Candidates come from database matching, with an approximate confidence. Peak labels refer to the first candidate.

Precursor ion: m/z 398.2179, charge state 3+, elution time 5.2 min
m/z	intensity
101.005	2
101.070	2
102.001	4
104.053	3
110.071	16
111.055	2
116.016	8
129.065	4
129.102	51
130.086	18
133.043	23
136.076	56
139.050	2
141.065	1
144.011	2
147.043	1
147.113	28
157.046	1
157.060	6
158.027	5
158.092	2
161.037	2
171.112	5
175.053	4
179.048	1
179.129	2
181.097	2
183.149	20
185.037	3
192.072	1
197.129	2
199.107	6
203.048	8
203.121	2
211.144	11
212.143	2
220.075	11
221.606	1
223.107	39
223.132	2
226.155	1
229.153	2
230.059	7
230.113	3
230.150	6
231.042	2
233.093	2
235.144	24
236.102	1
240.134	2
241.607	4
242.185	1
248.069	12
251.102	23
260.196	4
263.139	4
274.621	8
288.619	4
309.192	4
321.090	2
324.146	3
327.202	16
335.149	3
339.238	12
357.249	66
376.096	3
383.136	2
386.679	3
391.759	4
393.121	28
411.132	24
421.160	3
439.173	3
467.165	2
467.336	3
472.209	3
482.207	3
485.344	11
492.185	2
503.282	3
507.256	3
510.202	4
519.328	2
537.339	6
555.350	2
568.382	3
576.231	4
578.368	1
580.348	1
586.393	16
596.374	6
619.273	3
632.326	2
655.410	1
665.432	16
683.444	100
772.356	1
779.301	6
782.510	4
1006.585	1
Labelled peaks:
147.113	y1
260.196	y2
357.249	y3
179.129	y3^2+
485.344	y4
586.393	y5
683.444	y6
782.510	y7
391.759	y7^2+
248.069	b2
411.132	b3
510.202	b4
129.102	y1-18
130.086	y1-17
242.185	y2-18
339.238	y3-18
467.336	y4-18
568.382	y5-18
665.432	y6-18
230.059	b2-18
393.121	b3-18
133.043	a1
220.075	a2
383.136	a3
482.207	a4
171.112	PT-28 internal
181.097	PT-18 internal
183.149	PI-28 internal
197.129	VP internal
199.107	PT internal
211.144	PI internal
223.107	SY-28 internal
226.155	KP internal
230.150	TK internal
233.093	SY-18 internal
235.144	YV-28 internal
251.102	SY internal
263.139	YV internal
309.192	PTK-18 internal
327.202	PTK internal
537.339	PTKPI internal
136.076	imm(Y)
Shortlist:
- C(cam)SYVPTKPIK (confidence 0.99)
PTMs: carbamidomethylation on C1
Matched intensity: 79%
Bond coverage: 8 of 9
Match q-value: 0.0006
Order not shown by the fragments: C1-S2

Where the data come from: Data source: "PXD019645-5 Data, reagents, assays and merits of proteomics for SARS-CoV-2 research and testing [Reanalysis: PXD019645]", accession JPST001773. Protein cleavage by trypsin. Tandem mass spectra were obtained on Orbitrap Fusion Lumos.